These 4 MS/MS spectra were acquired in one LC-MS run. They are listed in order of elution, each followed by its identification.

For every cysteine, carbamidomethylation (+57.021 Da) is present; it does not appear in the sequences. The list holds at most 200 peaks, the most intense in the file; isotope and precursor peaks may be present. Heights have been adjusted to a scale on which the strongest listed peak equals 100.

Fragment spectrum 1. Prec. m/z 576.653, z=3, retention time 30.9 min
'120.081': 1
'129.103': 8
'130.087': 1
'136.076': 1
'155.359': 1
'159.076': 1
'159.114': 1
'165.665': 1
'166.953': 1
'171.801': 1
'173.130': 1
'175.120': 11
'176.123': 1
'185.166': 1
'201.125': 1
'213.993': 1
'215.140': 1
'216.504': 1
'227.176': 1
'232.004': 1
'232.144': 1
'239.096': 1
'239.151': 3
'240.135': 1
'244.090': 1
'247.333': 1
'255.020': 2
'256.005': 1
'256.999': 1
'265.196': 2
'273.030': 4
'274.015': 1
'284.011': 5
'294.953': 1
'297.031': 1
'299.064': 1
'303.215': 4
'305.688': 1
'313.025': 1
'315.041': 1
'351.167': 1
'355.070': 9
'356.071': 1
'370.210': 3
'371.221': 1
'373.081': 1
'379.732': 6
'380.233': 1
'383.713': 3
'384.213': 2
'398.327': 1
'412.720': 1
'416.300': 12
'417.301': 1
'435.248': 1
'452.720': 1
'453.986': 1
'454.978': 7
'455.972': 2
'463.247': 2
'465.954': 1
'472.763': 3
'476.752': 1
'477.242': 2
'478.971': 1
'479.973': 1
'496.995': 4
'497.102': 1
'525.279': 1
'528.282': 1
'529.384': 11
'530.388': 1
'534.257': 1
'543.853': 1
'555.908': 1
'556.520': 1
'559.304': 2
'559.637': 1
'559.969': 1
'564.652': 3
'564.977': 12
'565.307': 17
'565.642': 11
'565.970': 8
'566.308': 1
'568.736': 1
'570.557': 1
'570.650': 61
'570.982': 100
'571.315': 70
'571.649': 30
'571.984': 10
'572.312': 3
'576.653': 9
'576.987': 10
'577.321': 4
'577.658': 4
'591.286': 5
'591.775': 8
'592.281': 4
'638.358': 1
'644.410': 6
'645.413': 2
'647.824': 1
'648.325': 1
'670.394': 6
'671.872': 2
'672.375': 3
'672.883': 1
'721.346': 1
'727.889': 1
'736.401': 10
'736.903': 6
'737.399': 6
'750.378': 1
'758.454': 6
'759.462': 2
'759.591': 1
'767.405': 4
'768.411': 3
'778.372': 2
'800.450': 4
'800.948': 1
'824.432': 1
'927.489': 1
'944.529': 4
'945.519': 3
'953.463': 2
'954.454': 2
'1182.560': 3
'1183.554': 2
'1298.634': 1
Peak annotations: 175.120 [y1], 303.215 [y2], 416.300 [y3], 529.384 [y4], 265.196 [y4++], 644.410 [y5], 758.454 [y6], 379.732 [y6++], 944.529 [y8], 472.763 [y8++], 671.872 [y11++], 736.401 [y12++], 800.450 [y13++], 371.221 [y6-NH3++], 435.248 [y7-H2O++], 927.489 [y8-NH3], 528.282 [y9-H2O++], 727.889 [y12-NH3++], 239.151 [b2-H2O], 240.135 [b2-NH3], 120.081 [b2-H2O++], 525.279 [b4-NH3], 767.405 [b6-NH3], 383.713 [b6-H2O++], 824.432 [b7-NH3], 412.720 [b7-NH3++], 476.752 [b8-H2O++], 477.242 [b8-NH3++], 534.257 [b9-NH3++], 591.286 [b10-H2O++], 591.775 [b10-NH3++], 647.824 [b11-H2O++], 570.650 [parent-H2O+++], 570.982 [parent-NH3+++], 576.653 [parent+++], 227.176 [internal LL], 176.123 [y1 13C], 380.233 [y6++ 13C], 384.213 [b6-H2O++ 13C], 417.301 [y3 13C], 530.388 [y4 13C], 571.315 [parent-NH3+++ 13C], 571.649 [parent-NH3+++ 13C2], 571.984 [parent-NH3+++ 13C3], 576.987 [parent+++ 13C], 577.321 [parent+++ 13C2], 577.658 [parent+++ 13C3], 592.281 [b10-NH3++ 13C], 645.413 [y5 13C], 648.325 [b11-H2O++ 13C], 736.903 [y12++ 13C], 737.399 [y12++ 13C2], 759.462 [y6 13C], 768.411 [b6-NH3 13C], 800.948 [y13++ 13C]
Candidate peptides:
- QKERLEGENDLLKR, firm, 99%
Molecular formula: C72H126N24O25
Calculated monoisotopic mass: 1726.9326 Da
Measured neutral mass: 1726.937 Da
Order not fixed by the main ion series: R4-E6, G7-E8

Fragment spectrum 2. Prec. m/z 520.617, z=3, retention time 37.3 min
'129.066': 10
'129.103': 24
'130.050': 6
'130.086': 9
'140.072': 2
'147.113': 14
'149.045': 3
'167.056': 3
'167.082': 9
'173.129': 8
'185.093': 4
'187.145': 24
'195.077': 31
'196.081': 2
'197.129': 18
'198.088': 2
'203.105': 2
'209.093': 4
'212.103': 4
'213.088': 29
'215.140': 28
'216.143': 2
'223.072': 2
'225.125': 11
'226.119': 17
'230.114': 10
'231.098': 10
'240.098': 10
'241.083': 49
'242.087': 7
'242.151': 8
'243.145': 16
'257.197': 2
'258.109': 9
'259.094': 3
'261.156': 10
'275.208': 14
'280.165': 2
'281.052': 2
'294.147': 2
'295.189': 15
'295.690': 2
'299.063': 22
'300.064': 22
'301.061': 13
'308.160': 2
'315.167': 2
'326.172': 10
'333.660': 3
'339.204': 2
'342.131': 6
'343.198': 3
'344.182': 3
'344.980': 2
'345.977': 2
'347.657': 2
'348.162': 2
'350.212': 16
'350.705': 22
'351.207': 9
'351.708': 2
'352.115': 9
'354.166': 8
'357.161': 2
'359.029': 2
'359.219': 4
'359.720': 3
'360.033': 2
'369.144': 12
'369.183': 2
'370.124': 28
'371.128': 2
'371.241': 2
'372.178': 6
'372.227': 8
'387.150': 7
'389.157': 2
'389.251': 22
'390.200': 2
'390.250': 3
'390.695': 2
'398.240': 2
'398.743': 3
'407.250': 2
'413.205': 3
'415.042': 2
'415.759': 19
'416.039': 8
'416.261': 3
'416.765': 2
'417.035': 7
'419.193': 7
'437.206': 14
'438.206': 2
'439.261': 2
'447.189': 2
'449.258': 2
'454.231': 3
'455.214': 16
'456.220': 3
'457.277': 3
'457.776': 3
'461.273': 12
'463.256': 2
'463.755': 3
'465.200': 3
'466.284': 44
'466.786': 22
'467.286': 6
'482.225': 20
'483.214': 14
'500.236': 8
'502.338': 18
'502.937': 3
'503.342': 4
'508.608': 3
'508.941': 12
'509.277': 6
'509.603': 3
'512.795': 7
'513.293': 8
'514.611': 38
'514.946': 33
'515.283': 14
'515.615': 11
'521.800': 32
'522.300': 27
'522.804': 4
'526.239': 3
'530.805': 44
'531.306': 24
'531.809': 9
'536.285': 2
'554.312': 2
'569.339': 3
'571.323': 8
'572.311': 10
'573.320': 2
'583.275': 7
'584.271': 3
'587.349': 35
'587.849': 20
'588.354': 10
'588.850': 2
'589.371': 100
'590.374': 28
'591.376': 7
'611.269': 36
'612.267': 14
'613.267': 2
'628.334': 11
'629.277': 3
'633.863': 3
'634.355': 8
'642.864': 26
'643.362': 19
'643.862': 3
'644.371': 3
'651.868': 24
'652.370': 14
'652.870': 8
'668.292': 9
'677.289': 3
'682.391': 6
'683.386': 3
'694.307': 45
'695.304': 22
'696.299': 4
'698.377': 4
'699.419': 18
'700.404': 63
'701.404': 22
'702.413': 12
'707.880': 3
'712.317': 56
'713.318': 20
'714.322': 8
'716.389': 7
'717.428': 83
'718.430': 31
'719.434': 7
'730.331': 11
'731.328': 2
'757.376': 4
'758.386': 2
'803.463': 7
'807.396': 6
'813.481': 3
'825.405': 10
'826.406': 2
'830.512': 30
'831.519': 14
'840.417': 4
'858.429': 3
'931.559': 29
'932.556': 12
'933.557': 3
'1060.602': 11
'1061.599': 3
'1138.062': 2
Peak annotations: 147.113 [y1], 275.208 [y2], 389.251 [y3], 502.338 [y4], 589.371 [y5], 295.189 [y5++], 717.428 [y6], 359.219 [y6++], 830.512 [y7], 415.759 [y7++], 931.559 [y8], 466.284 [y8++], 1060.602 [y9], 530.805 [y9++], 587.349 [y10++], 651.868 [y11++], 716.389 [y12++], 258.109 [b2], 387.150 [b3], 500.236 [b4], 629.277 [b5], 730.331 [b6], 129.103 [y1-H2O], 130.086 [y1-NH3], 257.197 [y2-H2O], 371.241 [y3-H2O], 372.227 [y3-NH3], 699.419 [y6-H2O], 700.404 [y6-NH3], 350.212 [y6-H2O++], 350.705 [y6-NH3++], 813.481 [y7-NH3], 407.250 [y7-NH3++], 457.277 [y8-H2O++], 642.864 [y11-H2O++], 707.880 [y12-NH3++], 240.098 [b2-H2O], 241.083 [b2-NH3], 369.144 [b3-H2O], 370.124 [b3-NH3], 482.225 [b4-H2O], 483.214 [b4-NH3], 611.269 [b5-H2O], 712.317 [b6-H2O], 825.405 [b7-H2O], 230.114 [a2], 514.611 [parent-H2O+++], 187.145 [internal TL-CO], 197.129 [internal TL-H2O], 203.105 [internal ET-CO], 213.088 [internal ET-H2O], 215.140 [internal TL], 231.098 [internal ET], 242.151 [internal LQ], 243.145 [internal NK], 259.094 [internal EE], 315.167 [internal SIN], 326.172 [internal LET-H2O], 343.198 [internal TLQ], 344.182 [internal LET], 354.166 [internal EEL-H2O], 372.178 [internal EEL], 216.143 [internal TL 13C], 242.087 [b2-NH3 13C], 295.690 [y5++ 13C], 351.207 [y6-NH3++ 13C], 351.708 [y6-NH3++ 13C2], 359.720 [y6++ 13C], 371.128 [b3-NH3 13C], 416.261 [y7++ 13C], 416.765 [y7++ 13C2], 457.776 [y8-H2O++ 13C], 466.786 [y8++ 13C], 467.286 [y8++ 13C2], 503.342 [y4 13C], 514.946 [parent-H2O+++ 13C], 515.283 [parent-H2O+++ 13C2], 515.615 [parent-H2O+++ 13C3], 531.306 [y9++ 13C], 531.809 [y9++ 13C2], 587.849 [y10++ 13C], 588.354 [y10++ 13C2], 588.850 [y10++ 13C3], 590.374 [y5 13C], 591.376 [y5 13C2], 612.267 [b5-H2O 13C], 613.267 [b5-H2O 13C2], 643.362 [y11-H2O++ 13C], 643.862 [y11-H2O++ 13C2], 652.370 [y11++ 13C], 652.870 [y11++ 13C2], 701.404 [y6-NH3 13C], 702.413 [y6-NH3 13C2], 713.318 [b6-H2O 13C], 714.322 [b6-H2O 13C2], 718.430 [y6 13C], 719.434 [y6 13C2], 731.328 [b6 13C], 826.406 [b7-H2O 13C], 831.519 [y7 13C], 932.556 [y8 13C], 933.557 [y8 13C2], 1061.599 [y9 13C]
Candidate peptides:
- QEELETLQSINKK, firm, 99%
Molecular formula: C66H114N18O25
Calculated monoisotopic mass: 1558.8203 Da
Measured neutral mass: 1558.829 Da
Order not fixed by the main ion series: none

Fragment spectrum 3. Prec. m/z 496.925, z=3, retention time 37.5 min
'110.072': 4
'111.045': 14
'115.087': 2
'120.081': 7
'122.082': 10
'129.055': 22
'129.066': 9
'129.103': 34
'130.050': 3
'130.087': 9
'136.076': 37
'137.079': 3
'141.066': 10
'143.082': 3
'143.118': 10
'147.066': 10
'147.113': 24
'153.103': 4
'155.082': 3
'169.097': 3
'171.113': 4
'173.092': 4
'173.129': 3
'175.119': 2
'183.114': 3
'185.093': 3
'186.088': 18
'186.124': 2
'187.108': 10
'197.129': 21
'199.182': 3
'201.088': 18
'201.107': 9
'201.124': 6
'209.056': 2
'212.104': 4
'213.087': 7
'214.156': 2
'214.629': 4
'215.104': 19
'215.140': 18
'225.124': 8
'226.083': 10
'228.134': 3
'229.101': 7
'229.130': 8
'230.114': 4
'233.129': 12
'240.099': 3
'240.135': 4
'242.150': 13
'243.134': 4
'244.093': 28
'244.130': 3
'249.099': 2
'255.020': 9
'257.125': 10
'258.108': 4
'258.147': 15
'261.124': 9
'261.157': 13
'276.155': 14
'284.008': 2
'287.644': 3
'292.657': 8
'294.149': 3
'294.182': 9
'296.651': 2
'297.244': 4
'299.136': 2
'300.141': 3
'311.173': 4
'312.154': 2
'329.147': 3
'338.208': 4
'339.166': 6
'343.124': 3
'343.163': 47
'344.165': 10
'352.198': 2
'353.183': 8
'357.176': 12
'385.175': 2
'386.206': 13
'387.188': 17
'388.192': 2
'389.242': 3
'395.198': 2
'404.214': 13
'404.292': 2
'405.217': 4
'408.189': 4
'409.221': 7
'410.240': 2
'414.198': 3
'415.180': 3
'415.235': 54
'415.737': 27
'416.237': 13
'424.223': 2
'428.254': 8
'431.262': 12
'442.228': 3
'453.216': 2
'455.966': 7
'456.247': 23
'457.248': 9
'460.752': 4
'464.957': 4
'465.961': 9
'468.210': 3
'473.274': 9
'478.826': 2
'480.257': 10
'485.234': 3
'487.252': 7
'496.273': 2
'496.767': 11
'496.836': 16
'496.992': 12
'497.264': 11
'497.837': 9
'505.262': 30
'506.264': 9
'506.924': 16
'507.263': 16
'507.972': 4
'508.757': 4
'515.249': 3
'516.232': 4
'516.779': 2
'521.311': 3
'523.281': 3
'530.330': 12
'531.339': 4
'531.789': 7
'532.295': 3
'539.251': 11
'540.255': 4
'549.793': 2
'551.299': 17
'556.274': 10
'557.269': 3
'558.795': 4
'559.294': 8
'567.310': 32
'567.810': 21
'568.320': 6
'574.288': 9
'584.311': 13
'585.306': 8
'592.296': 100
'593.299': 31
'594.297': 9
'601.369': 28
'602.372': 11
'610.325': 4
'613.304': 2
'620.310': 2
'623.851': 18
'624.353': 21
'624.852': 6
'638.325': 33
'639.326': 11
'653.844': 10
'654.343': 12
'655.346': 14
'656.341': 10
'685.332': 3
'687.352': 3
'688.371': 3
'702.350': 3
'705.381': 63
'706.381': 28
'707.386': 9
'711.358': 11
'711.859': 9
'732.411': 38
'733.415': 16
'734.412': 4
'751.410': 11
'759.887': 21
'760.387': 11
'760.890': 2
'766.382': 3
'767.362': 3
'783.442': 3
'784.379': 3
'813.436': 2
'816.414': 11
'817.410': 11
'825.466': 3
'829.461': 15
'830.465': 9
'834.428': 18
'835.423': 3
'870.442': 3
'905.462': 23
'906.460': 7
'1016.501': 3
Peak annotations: 147.113 [y1], 276.155 [y2], 404.214 [y3], 505.262 [y4], 592.296 [y5], 296.651 [y5++], 705.381 [y6], 834.428 [y7], 905.462 [y8], 215.104 [b2], 343.163 [b3], 456.247 [b4], 584.311 [b5], 655.346 [b6], 784.379 [b7], 129.103 [y1-H2O], 130.087 [y1-NH3], 258.147 [y2-H2O], 386.206 [y3-H2O], 387.188 [y3-NH3], 487.252 [y4-H2O], 244.130 [y4-H2O++], 574.288 [y5-H2O], 287.644 [y5-H2O++], 816.414 [y7-H2O], 1016.501 [y9-NH3], 766.382 [b7-H2O], 767.362 [b7-NH3], 187.108 [a2], 428.254 [a4], 329.147 [internal QAQ[Deamidated]], 357.176 [internal DQL], 442.228 [internal LQAQ[Deamidated]], 485.234 [internal DQLQ], 344.165 [b3 13C], 388.192 [y3-NH3 13C], 405.217 [y3 13C], 457.248 [b4 13C], 506.264 [y4 13C], 593.299 [y5 13C], 594.297 [y5 13C2], 706.381 [y6 13C], 707.386 [y6 13C2], 906.460 [y8 13C]
Candidate peptides:
- VDQLQAQ[Deamidated]LSTQEK, firm, 99%
Molecular formula: C62H105N17O25
Calculated monoisotopic mass: 1487.7468 Da
Measured neutral mass: 1487.753 Da
Order not fixed by the main ion series: V1-D2

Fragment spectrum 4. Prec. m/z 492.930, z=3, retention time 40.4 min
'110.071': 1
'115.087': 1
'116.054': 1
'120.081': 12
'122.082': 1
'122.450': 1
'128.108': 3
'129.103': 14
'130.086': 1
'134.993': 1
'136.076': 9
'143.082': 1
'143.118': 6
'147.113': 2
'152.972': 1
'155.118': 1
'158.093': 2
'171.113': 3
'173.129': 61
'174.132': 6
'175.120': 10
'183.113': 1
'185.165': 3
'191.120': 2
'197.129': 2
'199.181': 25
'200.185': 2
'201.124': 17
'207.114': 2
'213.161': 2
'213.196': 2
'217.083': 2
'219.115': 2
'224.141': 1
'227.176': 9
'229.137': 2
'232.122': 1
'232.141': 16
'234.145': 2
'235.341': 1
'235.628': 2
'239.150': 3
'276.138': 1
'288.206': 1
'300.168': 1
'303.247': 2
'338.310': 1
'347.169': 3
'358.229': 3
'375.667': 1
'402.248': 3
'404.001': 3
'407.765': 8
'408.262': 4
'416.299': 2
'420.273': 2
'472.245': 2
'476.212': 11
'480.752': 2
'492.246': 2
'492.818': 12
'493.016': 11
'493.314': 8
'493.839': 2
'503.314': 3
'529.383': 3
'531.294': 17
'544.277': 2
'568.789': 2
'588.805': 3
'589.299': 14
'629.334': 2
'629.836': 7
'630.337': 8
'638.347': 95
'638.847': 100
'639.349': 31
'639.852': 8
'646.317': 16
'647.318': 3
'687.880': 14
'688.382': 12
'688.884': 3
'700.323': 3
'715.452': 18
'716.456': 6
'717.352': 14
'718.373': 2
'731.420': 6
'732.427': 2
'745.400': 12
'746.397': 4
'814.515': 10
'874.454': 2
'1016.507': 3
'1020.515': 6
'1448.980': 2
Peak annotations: 175.120 [y1], 288.206 [y2], 402.248 [y3], 531.294 [y4], 646.317 [y5], 1020.515 [y8], 638.347 [y10++], 687.880 [y11++], 201.124 [b2], 731.420 [b6], 158.093 [y1-NH3], 629.836 [y10-NH3++], 183.113 [b2-H2O], 173.129 [a2], 120.081 [immonium F], 174.132 [a2 13C], 630.337 [y10-NH3++ 13C], 638.847 [y10++ 13C], 639.349 [y10++ 13C2], 639.852 [y10++ 13C3], 647.318 [y5 13C], 688.382 [y11++ 13C], 688.884 [y11++ 13C2], 732.427 [b6 13C]
Candidate peptides:
- TVVRFQVDENIR with an M+1 precursor, good, 90%
Molecular formula: C64H106N20O20
Calculated monoisotopic mass: 1474.7892 Da
Measured neutral mass: 1475.768 Da (M+1 peak)
Order not fixed by the main ion series: V3-R4, F5-Q6

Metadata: The specimen is from Homo sapiens. Protease: trypsin. Fragmentation: HCD.